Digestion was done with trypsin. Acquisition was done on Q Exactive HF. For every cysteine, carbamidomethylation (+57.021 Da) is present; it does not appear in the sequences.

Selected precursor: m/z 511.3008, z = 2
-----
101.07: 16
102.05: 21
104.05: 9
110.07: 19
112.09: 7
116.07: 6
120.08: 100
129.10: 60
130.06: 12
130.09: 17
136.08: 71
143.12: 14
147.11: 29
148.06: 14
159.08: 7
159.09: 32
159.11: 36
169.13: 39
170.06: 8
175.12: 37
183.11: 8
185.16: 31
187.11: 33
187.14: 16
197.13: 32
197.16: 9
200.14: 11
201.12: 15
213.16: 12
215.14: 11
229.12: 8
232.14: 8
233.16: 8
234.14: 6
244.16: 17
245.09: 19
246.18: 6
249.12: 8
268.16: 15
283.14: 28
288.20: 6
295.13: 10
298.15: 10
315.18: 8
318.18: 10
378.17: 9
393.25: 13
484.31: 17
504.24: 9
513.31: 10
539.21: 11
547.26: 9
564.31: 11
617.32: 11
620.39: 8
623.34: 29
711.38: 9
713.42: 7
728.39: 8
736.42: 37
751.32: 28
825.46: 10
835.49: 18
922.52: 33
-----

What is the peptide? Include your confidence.
VSVLTEFVK
Assignment confidence: firm

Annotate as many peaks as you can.
120.08 immonium F | 129.10 y1-H2O | 736.42 y6 | 159.11 a2 | 922.52 y8 | 187.11 b2 | 623.34 y5 | 147.11 y1 | 102.05 immonium E | 835.49 y7 | 130.09 y1-NH3 | 268.16 b3-H2O | 393.25 y3 | 378.17 int(TEF) | 246.18 y2